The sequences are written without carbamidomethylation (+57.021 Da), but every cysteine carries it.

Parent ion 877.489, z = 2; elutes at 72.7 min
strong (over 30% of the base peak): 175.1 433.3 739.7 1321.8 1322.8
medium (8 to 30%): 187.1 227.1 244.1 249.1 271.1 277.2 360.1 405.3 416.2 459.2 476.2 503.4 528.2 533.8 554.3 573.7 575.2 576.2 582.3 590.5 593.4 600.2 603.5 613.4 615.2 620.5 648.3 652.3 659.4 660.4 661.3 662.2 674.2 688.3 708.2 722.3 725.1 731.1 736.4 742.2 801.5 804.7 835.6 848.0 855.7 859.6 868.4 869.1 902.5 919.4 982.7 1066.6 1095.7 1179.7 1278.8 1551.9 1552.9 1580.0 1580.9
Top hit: FERPELFFLVSTLR
ID confidence: 99%
Calculated monoisotopic mass: 1752.9563 Da
Backbone bonds with an ion: 9 of 13
From protein: Uncharacterized protein (Tb10.6k15.1120, Q38A46)
Location: 181-194
Stretches of unproven order: F1-E2, P4-E5, S11-L13
Annotated peaks:
y1 175.1
a2 249.1
b2 277.2
a3 405.3
b3-NH3 416.2
b3 433.3
y4 476.2
b8^2+ 533.8
b9^2+ 590.5
b5 659.4
y12^2+ 739.7
y7 835.6
b7-NH3 902.5
b7 919.4
y8 982.7
b8 1066.6
y9 1095.7
b9 1179.7
b10 1278.8
y11 1321.8
y11 iso1 1322.8
a13 1551.9
b13 1580.0
b13 iso1 1580.9

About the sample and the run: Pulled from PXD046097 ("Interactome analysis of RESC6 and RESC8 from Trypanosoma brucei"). Taxonomy: Trypanosoma brucei. Experimental condition: strain: procyclic form 29-13; material: mitochondrial extract; extract: streptavidin pulldown of biotinylated proteins; genotype: RESC6-TurboID, RESC14 RNAi. Digestion was done with trypsin. Tandem mass spectra were obtained on Orbitrap Fusion Lumos by means of HCD fragmentation. Fragments were measured at unit resolution, so match them within 0.5 m/z.